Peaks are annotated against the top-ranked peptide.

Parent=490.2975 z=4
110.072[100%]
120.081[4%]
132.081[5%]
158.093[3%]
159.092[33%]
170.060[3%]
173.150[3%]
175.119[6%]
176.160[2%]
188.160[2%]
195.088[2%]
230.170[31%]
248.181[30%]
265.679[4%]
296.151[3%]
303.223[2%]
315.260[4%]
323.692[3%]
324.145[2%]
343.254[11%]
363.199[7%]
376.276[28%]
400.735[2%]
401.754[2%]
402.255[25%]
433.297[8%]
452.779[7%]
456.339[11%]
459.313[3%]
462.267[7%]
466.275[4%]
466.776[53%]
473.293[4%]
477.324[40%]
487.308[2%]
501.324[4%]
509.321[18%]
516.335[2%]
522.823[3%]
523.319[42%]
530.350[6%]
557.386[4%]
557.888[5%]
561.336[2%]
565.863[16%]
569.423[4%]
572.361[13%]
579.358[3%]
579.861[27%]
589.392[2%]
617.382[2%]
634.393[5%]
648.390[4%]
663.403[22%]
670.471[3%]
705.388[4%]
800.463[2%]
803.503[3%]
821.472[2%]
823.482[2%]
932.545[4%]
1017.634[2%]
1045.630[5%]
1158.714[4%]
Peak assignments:
- 110.072: immonium H
- 159.092: immonium W
- 230.170: whole tag
- 296.151: HW-CO internal
- 303.223: a1
- 323.692: y3-NH3 2+
- 324.145: HW internal
- 376.276: y1
- 400.735: y4 2+
- 402.255: b3 2+
- 459.313: y2-H2O
- 466.776: b4 2+
- 473.293: K(+229.16)D internal
- 477.324: y2
- 523.319: b5 2+
- 579.861: b6 2+
- 648.390: b7 2+
- 663.403: y3
- 670.471: b2-H2O
- 800.463: y4
- 803.503: b3
- 932.545: b4
- 1017.634: a5
- 1045.630: b5
- 1158.714: b6
Best candidate: (+229.16)-TK(+229.16)DELLHWTK(+229.16)
Est. probability: 99%
PTMs: a TMT 6/10/11-plex tag on the N-terminus, a TMT 6/10/11-plex tag on K2 and a TMT 6/10/11-plex tag on K10 | Elemental formula: C82[13C]12H151N18[15N]3O23 | Theoretical neutral mass: 1957.1605 Da | Precursor error: +0.2 ppm | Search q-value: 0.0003 | Protein: Titin (Ttn, A2ASS6) | Observed mass: 1957.161 Da

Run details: Sample: Mus musculus. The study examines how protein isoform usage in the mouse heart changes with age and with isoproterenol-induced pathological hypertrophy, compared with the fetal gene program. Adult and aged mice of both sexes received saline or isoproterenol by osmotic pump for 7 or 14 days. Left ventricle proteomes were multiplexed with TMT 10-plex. Experimental condition: strain: C57BL/6J; material: heart left ventricle. Peptides were produced with trypsin as the protease. Instrument: Q Exactive, HCD.